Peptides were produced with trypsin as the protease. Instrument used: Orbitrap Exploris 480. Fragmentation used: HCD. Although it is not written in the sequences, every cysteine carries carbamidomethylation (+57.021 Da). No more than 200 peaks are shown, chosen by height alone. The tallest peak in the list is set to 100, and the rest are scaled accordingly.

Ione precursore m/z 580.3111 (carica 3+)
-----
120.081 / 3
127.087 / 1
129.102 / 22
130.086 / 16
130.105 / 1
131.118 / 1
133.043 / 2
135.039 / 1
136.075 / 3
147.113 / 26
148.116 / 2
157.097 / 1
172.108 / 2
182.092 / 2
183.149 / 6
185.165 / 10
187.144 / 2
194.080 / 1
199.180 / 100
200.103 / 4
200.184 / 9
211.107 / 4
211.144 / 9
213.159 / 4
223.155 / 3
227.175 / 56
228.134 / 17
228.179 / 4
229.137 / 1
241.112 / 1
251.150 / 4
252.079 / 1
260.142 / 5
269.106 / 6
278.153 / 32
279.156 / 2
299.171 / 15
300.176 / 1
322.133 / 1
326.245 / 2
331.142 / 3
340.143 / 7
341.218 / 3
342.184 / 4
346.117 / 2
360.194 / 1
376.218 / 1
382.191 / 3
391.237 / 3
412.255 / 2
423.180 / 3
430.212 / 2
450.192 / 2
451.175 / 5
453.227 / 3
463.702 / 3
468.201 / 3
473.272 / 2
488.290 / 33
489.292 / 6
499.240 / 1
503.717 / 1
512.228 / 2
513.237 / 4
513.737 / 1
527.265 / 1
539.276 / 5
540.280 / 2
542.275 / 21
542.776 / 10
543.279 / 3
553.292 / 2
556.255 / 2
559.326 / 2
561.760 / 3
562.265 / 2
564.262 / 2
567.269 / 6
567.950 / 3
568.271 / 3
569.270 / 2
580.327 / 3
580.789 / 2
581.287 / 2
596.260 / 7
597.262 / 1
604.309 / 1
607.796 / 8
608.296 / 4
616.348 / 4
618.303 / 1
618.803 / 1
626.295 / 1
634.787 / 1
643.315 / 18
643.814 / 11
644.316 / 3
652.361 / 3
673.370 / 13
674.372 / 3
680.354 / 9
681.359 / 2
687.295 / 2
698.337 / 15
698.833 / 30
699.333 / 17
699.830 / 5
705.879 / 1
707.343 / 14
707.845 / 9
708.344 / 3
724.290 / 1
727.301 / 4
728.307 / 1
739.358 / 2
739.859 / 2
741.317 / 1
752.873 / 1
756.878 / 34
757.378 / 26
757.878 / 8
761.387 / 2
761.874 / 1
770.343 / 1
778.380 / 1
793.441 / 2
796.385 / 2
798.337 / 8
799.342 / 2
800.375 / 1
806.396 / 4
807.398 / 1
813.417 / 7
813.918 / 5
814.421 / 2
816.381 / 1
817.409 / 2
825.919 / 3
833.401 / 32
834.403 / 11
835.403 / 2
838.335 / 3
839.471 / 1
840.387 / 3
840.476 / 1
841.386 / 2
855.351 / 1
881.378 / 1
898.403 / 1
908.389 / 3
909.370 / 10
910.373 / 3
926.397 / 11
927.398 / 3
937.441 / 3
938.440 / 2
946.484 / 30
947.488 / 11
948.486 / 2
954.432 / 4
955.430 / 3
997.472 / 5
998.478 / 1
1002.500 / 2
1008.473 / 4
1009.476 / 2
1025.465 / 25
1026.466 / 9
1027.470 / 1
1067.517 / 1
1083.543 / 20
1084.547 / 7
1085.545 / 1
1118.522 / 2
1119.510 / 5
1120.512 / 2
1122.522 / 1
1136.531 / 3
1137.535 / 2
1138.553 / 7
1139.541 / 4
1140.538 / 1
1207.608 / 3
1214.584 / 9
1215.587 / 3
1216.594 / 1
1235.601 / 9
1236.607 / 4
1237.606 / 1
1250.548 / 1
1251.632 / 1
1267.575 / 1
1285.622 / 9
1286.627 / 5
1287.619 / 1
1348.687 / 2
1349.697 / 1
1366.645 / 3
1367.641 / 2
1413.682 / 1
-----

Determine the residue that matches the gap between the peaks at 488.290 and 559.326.
Taking the difference yields 71.036, in agreement with alanine (A), residue mass 71.037.

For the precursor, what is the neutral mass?
Multiplying (m/z − 1.00728) by 3 gives a neutral mass of 1737.911 Da.

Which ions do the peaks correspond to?
147.113	y1 +K
278.153	y2 +M
391.237	y3 +L
488.290	y4 +P
559.326	y5 +A
616.348	y6 +G
673.370	y7 +G
833.401	y8 +C
946.484	y9 +L
1083.543	y10 +H
542.275	y10^2
1214.584	y11 +M
607.796	y11^2
1285.622	y12 +A
643.315	y12^2
1413.682	y13 +Q
707.343	y13^2
756.878	y14^2 +V
813.417	y15^2 +L
227.175	b2 +LL
326.245	b3 +V
793.441	b7
1251.632	b12
1348.687	b13 +P
129.102	y1-H2O
130.086	y1-NH3
260.142	y2-H2O
816.381	y8-NH3
698.833	y13-NH3^2
199.180	a2
172.108	int QA-CO
183.149	int PL-CO
185.165	int LV-CO
200.103	int QA
211.144	int PL
213.159	int LV
223.155	int HL-CO
228.134	int VQ
241.112	int MH-CO
251.150	int HL
269.106	int MH
299.171	int VQA
331.142	int QAM
340.143	int AMH
341.218	int LVQ
342.184	int PLM
346.117	int CGGA
382.191	int MHL
412.255	int LVQA
430.212	int VQAM
453.227	int AMHL
468.201	int QAMH
133.043	C(cam) immonium
130.105	y1-H2O M+1
148.116	y1 M+1
200.184	a2 M+1
228.179	b2 M+1
229.137	int VQ M+1
279.156	y2 M+1
300.176	int VQA M+1
489.292	y4 M+1
542.776	y10^2 M+1
543.279	y10^2 M+2
608.296	y11^2 M+1
643.814	y12^2 M+1
644.316	y12^2 M+2
674.372	y7 M+1
699.333	y13-NH3^2 M+1
699.830	y13-NH3^2 M+2
707.845	y13^2 M+1
708.344	y13^2 M+2
757.378	y14^2 M+1
757.878	y14^2 M+2
813.918	y15^2 M+1
814.421	y15^2 M+2
834.403	y8 M+1
835.403	y8 M+2
947.488	y9 M+1
948.486	y9 M+2
1084.547	y10 M+1
1085.545	y10 M+2
1215.587	y11 M+1
1216.594	y11 M+2
1286.627	y12 M+1
1349.697	b13 M+1

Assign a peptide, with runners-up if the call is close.
LLVQAMHLCGGAPLMK 0.99